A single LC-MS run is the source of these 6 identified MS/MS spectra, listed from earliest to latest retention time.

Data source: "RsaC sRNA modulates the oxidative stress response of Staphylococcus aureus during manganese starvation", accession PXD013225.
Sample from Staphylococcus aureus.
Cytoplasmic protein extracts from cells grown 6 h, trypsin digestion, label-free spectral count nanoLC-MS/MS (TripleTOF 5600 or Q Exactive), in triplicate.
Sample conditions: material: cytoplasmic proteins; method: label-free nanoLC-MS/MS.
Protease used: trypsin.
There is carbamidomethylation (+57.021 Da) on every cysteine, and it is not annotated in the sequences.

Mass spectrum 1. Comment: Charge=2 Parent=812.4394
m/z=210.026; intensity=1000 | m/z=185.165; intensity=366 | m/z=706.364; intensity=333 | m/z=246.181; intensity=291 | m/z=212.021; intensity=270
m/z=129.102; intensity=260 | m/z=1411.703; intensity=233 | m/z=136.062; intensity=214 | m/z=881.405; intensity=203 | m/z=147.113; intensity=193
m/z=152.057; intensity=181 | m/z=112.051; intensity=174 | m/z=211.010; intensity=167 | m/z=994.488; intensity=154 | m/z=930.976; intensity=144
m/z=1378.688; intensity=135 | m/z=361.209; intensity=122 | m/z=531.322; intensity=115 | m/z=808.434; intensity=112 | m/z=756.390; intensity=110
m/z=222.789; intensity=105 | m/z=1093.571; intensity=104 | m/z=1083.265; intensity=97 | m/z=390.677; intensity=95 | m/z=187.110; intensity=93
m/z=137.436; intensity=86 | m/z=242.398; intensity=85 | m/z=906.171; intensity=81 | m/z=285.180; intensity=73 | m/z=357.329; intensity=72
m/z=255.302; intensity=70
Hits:
  IVSGGTDNHLVAVDVK 90%
Modifications: none; Precursor error: +0.9 ppm; Observed mass: 1622.864 Da
Assigned peaks:
m/z=210.026; intensity=1000; label=n/a | m/z=185.165; intensity=366; label=a2 | m/z=706.364; intensity=333; label=y14^2 | m/z=246.181; intensity=291; label=y2 | m/z=212.021; intensity=270; label=n/a
m/z=129.102; intensity=260; label=y1-H2O | m/z=1411.703; intensity=233; label=y14 | m/z=136.062; intensity=214; label=n/a | m/z=881.405; intensity=203; label=b9 | m/z=147.113; intensity=193; label=y1
m/z=152.057; intensity=181; label=n/a | m/z=112.051; intensity=174; label=n/a | m/z=211.010; intensity=167; label=n/a | m/z=994.488; intensity=154; label=b10 | m/z=930.976; intensity=144; label=n/a
m/z=1378.688; intensity=135; label=b14 | m/z=361.209; intensity=122; label=y3 | m/z=531.322; intensity=115; label=y5 | m/z=808.434; intensity=112; label=n/a | m/z=756.390; intensity=110; label=n/a
m/z=222.789; intensity=105; label=n/a | m/z=1093.571; intensity=104; label=b11 | m/z=1083.265; intensity=97; label=n/a | m/z=390.677; intensity=95; label=n/a | m/z=187.110; intensity=93; label=n/a
m/z=137.436; intensity=86; label=n/a | m/z=242.398; intensity=85; label=n/a | m/z=906.171; intensity=81; label=n/a | m/z=285.180; intensity=73; label=n/a | m/z=357.329; intensity=72; label=n/a
m/z=255.302; intensity=70; label=n/a

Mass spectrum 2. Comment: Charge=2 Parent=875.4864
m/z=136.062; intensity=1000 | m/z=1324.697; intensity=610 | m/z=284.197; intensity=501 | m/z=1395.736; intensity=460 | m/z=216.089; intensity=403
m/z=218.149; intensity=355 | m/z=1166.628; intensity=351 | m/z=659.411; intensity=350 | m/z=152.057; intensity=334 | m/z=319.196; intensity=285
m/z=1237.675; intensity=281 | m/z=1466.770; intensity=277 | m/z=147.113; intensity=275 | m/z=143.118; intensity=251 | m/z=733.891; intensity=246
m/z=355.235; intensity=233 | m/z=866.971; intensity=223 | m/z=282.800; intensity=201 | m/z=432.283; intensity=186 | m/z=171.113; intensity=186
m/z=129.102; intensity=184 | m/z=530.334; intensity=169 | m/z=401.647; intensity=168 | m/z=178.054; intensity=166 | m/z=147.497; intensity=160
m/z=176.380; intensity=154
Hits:
  GIIAASAGNHAQGVALTAK 99%
Modifications: none; Precursor error: +2.8 ppm; Observed mass: 1748.958 Da
Assigned peaks:
m/z=136.062; intensity=1000; label=n/a | m/z=1324.697; intensity=610; label=y14 | m/z=284.197; intensity=501; label=b3 | m/z=1395.736; intensity=460; label=y15 | m/z=216.089; intensity=403; label=n/a
m/z=218.149; intensity=355; label=y2 | m/z=1166.628; intensity=351; label=y12 | m/z=659.411; intensity=350; label=y7 | m/z=152.057; intensity=334; label=n/a | m/z=319.196; intensity=285; label=y3
m/z=1237.675; intensity=281; label=y13 | m/z=1466.770; intensity=277; label=y16 | m/z=147.113; intensity=275; label=y1 | m/z=143.118; intensity=251; label=a2 | m/z=733.891; intensity=246; label=y16^2
m/z=355.235; intensity=233; label=b4 | m/z=866.971; intensity=223; label=prec-NH3^2 | m/z=282.800; intensity=201; label=n/a | m/z=432.283; intensity=186; label=y4 | m/z=171.113; intensity=186; label=b2
m/z=129.102; intensity=184; label=y1-H2O | m/z=530.334; intensity=169; label=n/a | m/z=401.647; intensity=168; label=n/a | m/z=178.054; intensity=166; label=n/a | m/z=147.497; intensity=160; label=n/a
m/z=176.380; intensity=154; label=n/a

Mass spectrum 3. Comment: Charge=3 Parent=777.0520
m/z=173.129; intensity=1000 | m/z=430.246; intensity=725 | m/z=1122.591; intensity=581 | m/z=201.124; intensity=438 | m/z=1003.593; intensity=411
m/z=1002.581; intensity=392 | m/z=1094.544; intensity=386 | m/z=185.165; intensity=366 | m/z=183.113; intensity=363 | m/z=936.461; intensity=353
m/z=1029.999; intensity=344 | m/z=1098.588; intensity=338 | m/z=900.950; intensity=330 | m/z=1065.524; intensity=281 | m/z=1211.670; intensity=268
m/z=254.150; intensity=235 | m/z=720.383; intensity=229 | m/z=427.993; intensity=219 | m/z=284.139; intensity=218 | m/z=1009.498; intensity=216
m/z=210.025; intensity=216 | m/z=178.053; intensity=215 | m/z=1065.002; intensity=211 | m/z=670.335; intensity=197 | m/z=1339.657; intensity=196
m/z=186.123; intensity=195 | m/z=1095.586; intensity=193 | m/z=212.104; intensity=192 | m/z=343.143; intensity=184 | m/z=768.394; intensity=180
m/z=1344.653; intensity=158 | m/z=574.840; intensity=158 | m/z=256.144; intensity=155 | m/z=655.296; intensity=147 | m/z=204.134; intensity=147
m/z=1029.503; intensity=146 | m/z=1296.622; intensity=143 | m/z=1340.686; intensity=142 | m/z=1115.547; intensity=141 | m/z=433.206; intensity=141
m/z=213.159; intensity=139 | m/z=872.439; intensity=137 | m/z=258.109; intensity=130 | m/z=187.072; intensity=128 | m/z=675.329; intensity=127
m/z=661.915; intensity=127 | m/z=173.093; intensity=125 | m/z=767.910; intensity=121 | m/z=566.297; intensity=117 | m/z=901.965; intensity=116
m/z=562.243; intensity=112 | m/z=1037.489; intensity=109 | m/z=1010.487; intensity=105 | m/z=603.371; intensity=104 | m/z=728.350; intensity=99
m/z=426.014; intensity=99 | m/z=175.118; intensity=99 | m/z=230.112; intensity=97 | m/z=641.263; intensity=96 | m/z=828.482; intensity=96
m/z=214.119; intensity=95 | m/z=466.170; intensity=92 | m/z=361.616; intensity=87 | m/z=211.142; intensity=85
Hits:
  VTAGEAGGITQHIGAYQIENDGK 99%
Modifications: none; Precursor error: -0.2 ppm; Observed mass: 2328.134 Da
Assigned peaks:
m/z=173.129; intensity=1000; label=a2 | m/z=430.246; intensity=725; label=n/a | m/z=1122.591; intensity=581; label=n/a | m/z=201.124; intensity=438; label=b2 | m/z=1003.593; intensity=411; label=n/a
m/z=1002.581; intensity=392; label=n/a | m/z=1094.544; intensity=386; label=n/a | m/z=185.165; intensity=366; label=n/a | m/z=183.113; intensity=363; label=b2-H2O | m/z=936.461; intensity=353; label=y18^2
m/z=1029.999; intensity=344; label=y20^2 13C | m/z=1098.588; intensity=338; label=n/a | m/z=900.950; intensity=330; label=y17^2 | m/z=1065.524; intensity=281; label=n/a | m/z=1211.670; intensity=268; label=n/a
m/z=254.150; intensity=235; label=b3-H2O | m/z=720.383; intensity=229; label=n/a | m/z=427.993; intensity=219; label=n/a | m/z=284.139; intensity=218; label=n/a | m/z=1009.498; intensity=216; label=n/a
m/z=210.025; intensity=216; label=n/a | m/z=178.053; intensity=215; label=n/a | m/z=1065.002; intensity=211; label=y21^2 | m/z=670.335; intensity=197; label=n/a | m/z=1339.657; intensity=196; label=n/a
m/z=186.123; intensity=195; label=y2-H2O | m/z=1095.586; intensity=193; label=n/a | m/z=212.104; intensity=192; label=internal TAG-H2O | m/z=343.143; intensity=184; label=n/a | m/z=768.394; intensity=180; label=n/a
m/z=1344.653; intensity=158; label=y12 | m/z=574.840; intensity=158; label=n/a | m/z=256.144; intensity=155; label=n/a | m/z=655.296; intensity=147; label=n/a | m/z=204.134; intensity=147; label=y2
m/z=1029.503; intensity=146; label=y20^2 | m/z=1296.622; intensity=143; label=n/a | m/z=1340.686; intensity=142; label=n/a | m/z=1115.547; intensity=141; label=y22^2 | m/z=433.206; intensity=141; label=y4
m/z=213.159; intensity=139; label=n/a | m/z=872.439; intensity=137; label=y16^2 | m/z=258.109; intensity=130; label=internal AGE | m/z=187.072; intensity=128; label=n/a | m/z=675.329; intensity=127; label=y6
m/z=661.915; intensity=127; label=n/a | m/z=173.093; intensity=125; label=n/a | m/z=767.910; intensity=121; label=n/a | m/z=566.297; intensity=117; label=n/a | m/z=901.965; intensity=116; label=n/a
m/z=562.243; intensity=112; label=y5 | m/z=1037.489; intensity=109; label=y9 | m/z=1010.487; intensity=105; label=n/a | m/z=603.371; intensity=104; label=n/a | m/z=728.350; intensity=99; label=y13-NH3^2
m/z=426.014; intensity=99; label=n/a | m/z=175.118; intensity=99; label=n/a | m/z=230.112; intensity=97; label=internal TAG | m/z=641.263; intensity=96; label=n/a | m/z=828.482; intensity=96; label=n/a
m/z=214.119; intensity=95; label=n/a | m/z=466.170; intensity=92; label=n/a | m/z=361.616; intensity=87; label=n/a | m/z=211.142; intensity=85; label=n/a

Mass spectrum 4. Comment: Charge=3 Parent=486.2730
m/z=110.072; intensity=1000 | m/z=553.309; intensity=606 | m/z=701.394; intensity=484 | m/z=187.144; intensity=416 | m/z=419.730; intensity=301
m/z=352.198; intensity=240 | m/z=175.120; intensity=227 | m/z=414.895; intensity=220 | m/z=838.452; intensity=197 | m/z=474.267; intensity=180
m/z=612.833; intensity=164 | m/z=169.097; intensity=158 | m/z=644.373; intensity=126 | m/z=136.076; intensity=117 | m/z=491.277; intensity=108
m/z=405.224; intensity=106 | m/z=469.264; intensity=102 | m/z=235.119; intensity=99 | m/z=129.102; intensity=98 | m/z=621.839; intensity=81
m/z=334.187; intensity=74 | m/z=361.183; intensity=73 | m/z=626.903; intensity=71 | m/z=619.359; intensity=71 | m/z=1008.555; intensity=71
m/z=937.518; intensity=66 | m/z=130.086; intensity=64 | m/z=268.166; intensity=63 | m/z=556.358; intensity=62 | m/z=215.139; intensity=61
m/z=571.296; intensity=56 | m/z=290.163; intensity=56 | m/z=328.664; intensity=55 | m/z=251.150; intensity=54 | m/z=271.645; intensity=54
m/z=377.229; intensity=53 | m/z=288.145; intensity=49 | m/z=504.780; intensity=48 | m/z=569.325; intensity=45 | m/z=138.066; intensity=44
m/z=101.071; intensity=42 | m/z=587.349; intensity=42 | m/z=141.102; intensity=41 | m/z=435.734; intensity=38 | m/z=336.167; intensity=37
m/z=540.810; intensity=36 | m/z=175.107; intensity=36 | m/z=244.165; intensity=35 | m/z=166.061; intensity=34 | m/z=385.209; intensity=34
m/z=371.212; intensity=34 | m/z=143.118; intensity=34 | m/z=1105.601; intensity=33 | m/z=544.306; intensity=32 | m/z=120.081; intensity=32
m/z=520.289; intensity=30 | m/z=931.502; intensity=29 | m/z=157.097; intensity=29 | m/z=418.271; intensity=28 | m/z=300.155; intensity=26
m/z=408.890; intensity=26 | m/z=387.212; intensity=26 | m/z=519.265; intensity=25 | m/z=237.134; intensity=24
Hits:
  TLHPAVHGGILADR 99%
Modifications: none; Precursor error: +1.7 ppm; Observed mass: 1455.797 Da
Assigned peaks:
m/z=110.072; intensity=1000; label=H immonium | m/z=553.309; intensity=606; label=y11^2 | m/z=701.394; intensity=484; label=y7 | m/z=187.144; intensity=416; label=a2 | m/z=419.730; intensity=301; label=y8^2
m/z=352.198; intensity=240; label=b3 | m/z=175.120; intensity=227; label=y1 | m/z=414.895; intensity=220; label=y12^3 | m/z=838.452; intensity=197; label=y8 | m/z=474.267; intensity=180; label=y4
m/z=612.833; intensity=164; label=y12-H2O^2 | m/z=169.097; intensity=158; label=internal PA | m/z=644.373; intensity=126; label=y6 | m/z=136.076; intensity=117; label=n/a | m/z=491.277; intensity=108; label=n/a
m/z=405.224; intensity=106; label=internal HPAV | m/z=469.264; intensity=102; label=y9^2 | m/z=235.119; intensity=99; label=internal HP | m/z=129.102; intensity=98; label=n/a | m/z=621.839; intensity=81; label=y12^2
m/z=334.187; intensity=74; label=b3-H2O | m/z=361.183; intensity=73; label=y3 | m/z=626.903; intensity=71; label=n/a | m/z=619.359; intensity=71; label=b6 | m/z=1008.555; intensity=71; label=y10
m/z=937.518; intensity=66; label=y9 | m/z=130.086; intensity=64; label=n/a | m/z=268.166; intensity=63; label=internal PAV | m/z=556.358; intensity=62; label=n/a | m/z=215.139; intensity=61; label=b2
m/z=571.296; intensity=56; label=n/a | m/z=290.163; intensity=56; label=n/a | m/z=328.664; intensity=55; label=n/a | m/z=251.150; intensity=54; label=internal LH | m/z=271.645; intensity=54; label=n/a
m/z=377.229; intensity=53; label=n/a | m/z=288.145; intensity=49; label=n/a | m/z=504.780; intensity=48; label=y10^2 | m/z=569.325; intensity=45; label=n/a | m/z=138.066; intensity=44; label=n/a
m/z=101.071; intensity=42; label=n/a | m/z=587.349; intensity=42; label=y5 | m/z=141.102; intensity=41; label=internal PA-CO | m/z=435.734; intensity=38; label=b9^2 | m/z=336.167; intensity=37; label=n/a
m/z=540.810; intensity=36; label=n/a | m/z=175.107; intensity=36; label=n/a | m/z=244.165; intensity=35; label=n/a | m/z=166.061; intensity=34; label=n/a | m/z=385.209; intensity=34; label=n/a
m/z=371.212; intensity=34; label=n/a | m/z=143.118; intensity=34; label=n/a | m/z=1105.601; intensity=33; label=y11 | m/z=544.306; intensity=32; label=y11-H2O^2 | m/z=120.081; intensity=32; label=n/a
m/z=520.289; intensity=30; label=b5 | m/z=931.502; intensity=29; label=n/a | m/z=157.097; intensity=29; label=n/a | m/z=418.271; intensity=28; label=n/a | m/z=300.155; intensity=26; label=internal LAD
m/z=408.890; intensity=26; label=n/a | m/z=387.212; intensity=26; label=n/a | m/z=519.265; intensity=25; label=internal PAVHGG | m/z=237.134; intensity=24; label=internal VH

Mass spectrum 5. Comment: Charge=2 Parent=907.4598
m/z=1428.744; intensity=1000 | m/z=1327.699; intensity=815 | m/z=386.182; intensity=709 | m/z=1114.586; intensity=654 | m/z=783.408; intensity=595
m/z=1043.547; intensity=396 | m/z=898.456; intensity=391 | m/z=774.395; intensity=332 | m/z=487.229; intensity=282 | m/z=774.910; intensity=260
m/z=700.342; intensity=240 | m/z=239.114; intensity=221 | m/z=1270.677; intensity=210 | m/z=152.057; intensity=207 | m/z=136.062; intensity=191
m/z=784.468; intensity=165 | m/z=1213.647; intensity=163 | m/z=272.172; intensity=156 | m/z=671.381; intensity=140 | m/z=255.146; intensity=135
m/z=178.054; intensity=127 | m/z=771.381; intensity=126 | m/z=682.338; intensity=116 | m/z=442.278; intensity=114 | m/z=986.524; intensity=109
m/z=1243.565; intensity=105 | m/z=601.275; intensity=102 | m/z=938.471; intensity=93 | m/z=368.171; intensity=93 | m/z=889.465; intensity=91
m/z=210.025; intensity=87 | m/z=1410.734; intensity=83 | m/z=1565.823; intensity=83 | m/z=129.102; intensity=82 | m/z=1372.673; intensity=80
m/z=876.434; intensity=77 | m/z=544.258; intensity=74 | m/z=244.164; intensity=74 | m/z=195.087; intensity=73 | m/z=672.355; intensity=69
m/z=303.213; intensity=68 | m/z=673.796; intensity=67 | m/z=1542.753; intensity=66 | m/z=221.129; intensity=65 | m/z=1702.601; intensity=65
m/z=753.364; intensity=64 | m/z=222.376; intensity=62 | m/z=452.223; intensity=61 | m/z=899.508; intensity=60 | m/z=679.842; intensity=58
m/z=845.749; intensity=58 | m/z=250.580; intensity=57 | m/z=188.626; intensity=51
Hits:
  TFHTGGVAGSDITQGLPR 99%
Modifications: none; Precursor error: -3.8 ppm; Observed mass: 1812.905 Da
Assigned peaks:
m/z=1428.744; intensity=1000; label=y15 | m/z=1327.699; intensity=815; label=y14 | m/z=386.182; intensity=709; label=b3 | m/z=1114.586; intensity=654; label=y11 | m/z=783.408; intensity=595; label=y16^2
m/z=1043.547; intensity=396; label=y10 | m/z=898.456; intensity=391; label=prec-H2O^2 | m/z=774.395; intensity=332; label=y16-H2O^2 | m/z=487.229; intensity=282; label=b4 | m/z=774.910; intensity=260; label=n/a
m/z=700.342; intensity=240; label=b7 | m/z=239.114; intensity=221; label=internal HT | m/z=1270.677; intensity=210; label=y13 | m/z=152.057; intensity=207; label=n/a | m/z=136.062; intensity=191; label=n/a
m/z=784.468; intensity=165; label=y7 | m/z=1213.647; intensity=163; label=y12 | m/z=272.172; intensity=156; label=y2 | m/z=671.381; intensity=140; label=y6 | m/z=255.146; intensity=135; label=y2-NH3
m/z=178.054; intensity=127; label=n/a | m/z=771.381; intensity=126; label=b8 | m/z=682.338; intensity=116; label=b7-H2O | m/z=442.278; intensity=114; label=y4 | m/z=986.524; intensity=109; label=y9
m/z=1243.565; intensity=105; label=n/a | m/z=601.275; intensity=102; label=b6 | m/z=938.471; intensity=93; label=n/a | m/z=368.171; intensity=93; label=b3-H2O | m/z=889.465; intensity=91; label=n/a
m/z=210.025; intensity=87; label=n/a | m/z=1410.734; intensity=83; label=y15-H2O | m/z=1565.823; intensity=83; label=y16 | m/z=129.102; intensity=82; label=n/a | m/z=1372.673; intensity=80; label=n/a
m/z=876.434; intensity=77; label=n/a | m/z=544.258; intensity=74; label=b5 | m/z=244.164; intensity=74; label=n/a | m/z=195.087; intensity=73; label=n/a | m/z=672.355; intensity=69; label=n/a
m/z=303.213; intensity=68; label=n/a | m/z=673.796; intensity=67; label=n/a | m/z=1542.753; intensity=66; label=b16 | m/z=221.129; intensity=65; label=a2 | m/z=1702.601; intensity=65; label=n/a
m/z=753.364; intensity=64; label=b8-H2O | m/z=222.376; intensity=62; label=n/a | m/z=452.223; intensity=61; label=n/a | m/z=899.508; intensity=60; label=y8 | m/z=679.842; intensity=58; label=n/a
m/z=845.749; intensity=58; label=n/a | m/z=250.580; intensity=57; label=n/a | m/z=188.626; intensity=51; label=n/a

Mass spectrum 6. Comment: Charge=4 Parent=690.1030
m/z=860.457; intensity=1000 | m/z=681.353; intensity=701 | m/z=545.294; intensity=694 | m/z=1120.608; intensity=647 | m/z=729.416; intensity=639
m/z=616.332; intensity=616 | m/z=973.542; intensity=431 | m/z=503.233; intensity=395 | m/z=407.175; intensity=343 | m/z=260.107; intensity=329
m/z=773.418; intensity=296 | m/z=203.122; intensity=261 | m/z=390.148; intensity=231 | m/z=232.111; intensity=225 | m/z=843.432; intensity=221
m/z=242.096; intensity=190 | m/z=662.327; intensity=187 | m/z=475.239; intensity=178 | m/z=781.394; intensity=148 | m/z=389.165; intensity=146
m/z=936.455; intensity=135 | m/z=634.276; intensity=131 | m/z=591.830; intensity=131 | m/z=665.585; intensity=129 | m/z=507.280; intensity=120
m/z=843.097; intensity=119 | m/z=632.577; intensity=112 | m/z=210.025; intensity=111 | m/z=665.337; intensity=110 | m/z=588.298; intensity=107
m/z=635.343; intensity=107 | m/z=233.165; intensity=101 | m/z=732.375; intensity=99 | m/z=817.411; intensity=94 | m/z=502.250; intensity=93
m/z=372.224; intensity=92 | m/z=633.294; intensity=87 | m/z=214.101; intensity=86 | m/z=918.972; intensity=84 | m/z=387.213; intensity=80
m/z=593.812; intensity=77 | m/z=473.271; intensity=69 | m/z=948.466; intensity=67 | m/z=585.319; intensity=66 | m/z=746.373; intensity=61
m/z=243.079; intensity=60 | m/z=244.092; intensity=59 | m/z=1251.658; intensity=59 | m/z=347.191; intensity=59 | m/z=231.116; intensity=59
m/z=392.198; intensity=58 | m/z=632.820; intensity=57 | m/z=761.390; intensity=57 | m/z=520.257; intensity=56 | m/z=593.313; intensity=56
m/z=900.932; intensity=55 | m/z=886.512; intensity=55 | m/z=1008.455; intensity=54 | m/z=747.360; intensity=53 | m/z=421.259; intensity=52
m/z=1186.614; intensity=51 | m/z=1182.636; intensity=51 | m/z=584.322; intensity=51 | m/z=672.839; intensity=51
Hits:
  VMGKFGDSVTTDHISPAGAIGKDTPAGK 90%
Modifications: none; Precursor error: +0.9 ppm; Observed mass: 2756.383 Da
Assigned peaks:
m/z=860.457; intensity=1000; label=n/a | m/z=681.353; intensity=701; label=n/a | m/z=545.294; intensity=694; label=b5-H2O | m/z=1120.608; intensity=647; label=n/a | m/z=729.416; intensity=639; label=n/a
m/z=616.332; intensity=616; label=n/a | m/z=973.542; intensity=431; label=n/a | m/z=503.233; intensity=395; label=b10-NH3^2 | m/z=407.175; intensity=343; label=n/a | m/z=260.107; intensity=329; label=n/a
m/z=773.418; intensity=296; label=y8 | m/z=203.122; intensity=261; label=a2 | m/z=390.148; intensity=231; label=n/a | m/z=232.111; intensity=225; label=n/a | m/z=843.432; intensity=221; label=y26^3 13C
m/z=242.096; intensity=190; label=n/a | m/z=662.327; intensity=187; label=b20^3 | m/z=475.239; intensity=178; label=n/a | m/z=781.394; intensity=148; label=y24^3 | m/z=389.165; intensity=146; label=n/a
m/z=936.455; intensity=135; label=b19^2 | m/z=634.276; intensity=131; label=n/a | m/z=591.830; intensity=131; label=y13^2 | m/z=665.585; intensity=129; label=y27^4 13C | m/z=507.280; intensity=120; label=y16^3
m/z=843.097; intensity=119; label=y26^3 | m/z=632.577; intensity=112; label=y26^4 | m/z=210.025; intensity=111; label=n/a | m/z=665.337; intensity=110; label=y27^4 | m/z=588.298; intensity=107; label=y6
m/z=635.343; intensity=107; label=y14^2 | m/z=233.165; intensity=101; label=n/a | m/z=732.375; intensity=99; label=y23^3 | m/z=817.411; intensity=94; label=n/a | m/z=502.250; intensity=93; label=n/a
m/z=372.224; intensity=92; label=y4 | m/z=633.294; intensity=87; label=n/a | m/z=214.101; intensity=86; label=n/a | m/z=918.972; intensity=84; label=y19^2 | m/z=387.213; intensity=80; label=y8^2
m/z=593.812; intensity=77; label=n/a | m/z=473.271; intensity=69; label=y5 | m/z=948.466; intensity=67; label=n/a | m/z=585.319; intensity=66; label=n/a | m/z=746.373; intensity=61; label=n/a
m/z=243.079; intensity=60; label=n/a | m/z=244.092; intensity=59; label=n/a | m/z=1251.658; intensity=59; label=y14-H2O | m/z=347.191; intensity=59; label=n/a | m/z=231.116; intensity=59; label=b2
m/z=392.198; intensity=58; label=n/a | m/z=632.820; intensity=57; label=n/a | m/z=761.390; intensity=57; label=n/a | m/z=520.257; intensity=56; label=n/a | m/z=593.313; intensity=56; label=n/a
m/z=900.932; intensity=55; label=b18^2 | m/z=886.512; intensity=55; label=y9 | m/z=1008.455; intensity=54; label=n/a | m/z=747.360; intensity=53; label=n/a | m/z=421.259; intensity=52; label=n/a
m/z=1186.614; intensity=51; label=n/a | m/z=1182.636; intensity=51; label=y13 | m/z=584.322; intensity=51; label=n/a | m/z=672.839; intensity=51; label=n/a
Likely co-fragmented peptide: QMFIMLAPTAEK, 2+, precursor 690.36. Ions: b2 = 260.107; y3 = 347.191; b3 = 407.175; b4 = 520.257; y6 = 616.332; y7 = 729.416; y8 = 860.457; y9 = 973.542; y10 = 1120.608